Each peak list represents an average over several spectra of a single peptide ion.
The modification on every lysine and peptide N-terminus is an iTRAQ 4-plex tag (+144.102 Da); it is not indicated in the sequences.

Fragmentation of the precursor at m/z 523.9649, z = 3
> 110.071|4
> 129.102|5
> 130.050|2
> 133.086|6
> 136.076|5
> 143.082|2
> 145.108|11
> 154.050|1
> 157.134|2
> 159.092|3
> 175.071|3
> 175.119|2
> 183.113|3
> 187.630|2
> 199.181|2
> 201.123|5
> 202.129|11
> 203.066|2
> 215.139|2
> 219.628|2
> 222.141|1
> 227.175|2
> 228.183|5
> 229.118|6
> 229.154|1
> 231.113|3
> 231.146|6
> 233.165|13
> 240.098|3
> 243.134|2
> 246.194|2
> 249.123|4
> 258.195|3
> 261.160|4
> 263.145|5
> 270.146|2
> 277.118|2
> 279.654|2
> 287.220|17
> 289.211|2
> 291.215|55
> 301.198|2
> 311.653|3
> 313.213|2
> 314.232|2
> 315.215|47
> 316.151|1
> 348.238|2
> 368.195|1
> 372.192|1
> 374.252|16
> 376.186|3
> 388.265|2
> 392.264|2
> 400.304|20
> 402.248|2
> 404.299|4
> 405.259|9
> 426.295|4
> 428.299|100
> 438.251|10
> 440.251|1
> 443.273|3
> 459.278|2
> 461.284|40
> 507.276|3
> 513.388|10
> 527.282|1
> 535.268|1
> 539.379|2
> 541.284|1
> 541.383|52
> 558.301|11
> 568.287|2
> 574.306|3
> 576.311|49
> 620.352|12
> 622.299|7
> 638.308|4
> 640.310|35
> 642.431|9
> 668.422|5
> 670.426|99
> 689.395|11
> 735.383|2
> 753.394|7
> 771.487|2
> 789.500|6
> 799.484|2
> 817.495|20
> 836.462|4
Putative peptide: GILLEFLDSM(ox)K - 99%
Modified residues: oxidation on M10; Elemental formula: C66[13C]6H120N14[15N]2O20S; Calculated mass: 1568.8728 Da; Matched intensity: 83%; Stretches of unproven order: none
Peaks accounted for:
291.22  y1
438.25  y2
219.63  y2^2
263.15  y3^2
640.31  y4
753.39  y5
202.13  b1
315.22  b2
428.30  b3
541.38  b4
670.43  b5
817.50  b6
374.25  y2-CH4SO
187.63  y2-CH4SO^2
461.28  y3-CH4SO
507.28  y3-H2O
231.15  y3-CH4SO^2
576.31  y4-CH4SO
622.30  y4-H2O
311.65  y4-H2O^2
689.40  y5-CH4SO
735.38  y5-H2O
368.20  y5-H2O^2
836.46  y6-CH4SO
799.48  b6-H2O
287.22  a2
400.30  a3
513.39  a4
642.43  a5
789.50  a6
175.07  int. DS-CO
199.18  int. IL-CO
201.12  int. LD-CO
203.07  int. DS
215.14  int. LE-CO
227.18  int. IL
229.12  int. LD
233.17  int. FL-CO
243.13  int. LE
249.12  int. EF-CO
261.16  int. FL
277.12  int. EF
316.15  int. LDS
376.19  int. FLD
145.11  tag ion

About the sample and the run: Sample: Plasmodium falciparum. The peptide ions were fragmented by HCD.